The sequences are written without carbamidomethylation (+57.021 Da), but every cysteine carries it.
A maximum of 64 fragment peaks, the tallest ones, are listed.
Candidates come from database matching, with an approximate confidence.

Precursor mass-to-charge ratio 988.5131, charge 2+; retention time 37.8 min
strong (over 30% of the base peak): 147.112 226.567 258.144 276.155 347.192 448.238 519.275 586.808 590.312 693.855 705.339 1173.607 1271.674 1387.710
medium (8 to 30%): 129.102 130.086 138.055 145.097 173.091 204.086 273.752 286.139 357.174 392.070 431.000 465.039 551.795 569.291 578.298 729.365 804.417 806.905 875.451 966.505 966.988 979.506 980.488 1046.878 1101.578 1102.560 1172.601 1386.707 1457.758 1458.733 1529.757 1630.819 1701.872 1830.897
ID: AFEKIAENVVAVDGEKEK
Est. probability: 0.90
Could also be: n/a
Chemical formula: C87H142N22O30
Intensity explained: 41%
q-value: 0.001
Neutral mass: 1975.012 Da
Order not fixed by the main ion series: A1-I5, A6-V10, G14-K16
Assignments: [(147.112, "y1+"), (276.155, "y2+"), (590.312, "y5+"), (705.339, "y6+"), (804.417, "y7+"), (875.451, "y8+"), (1387.710, "y13+"), (1101.578, "b10+"), (586.808, "b11++"), (1386.707, "b13+"), (693.855, "b13++"), (129.102, "y1-H2O+"), (130.086, "y1-NH3+"), (258.144, "y2-H2O+"), (578.298, "b11-NH3++"), (979.506, "precursor-H2O++"), (286.139, "int AVD")]

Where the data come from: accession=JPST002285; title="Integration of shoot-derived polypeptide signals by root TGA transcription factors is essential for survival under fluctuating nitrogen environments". Biological source: Arabidopsis thaliana. The proteins had been digested by trypsin. Mass spectrometer Orbitrap Exploris 480, fragmentation HCD.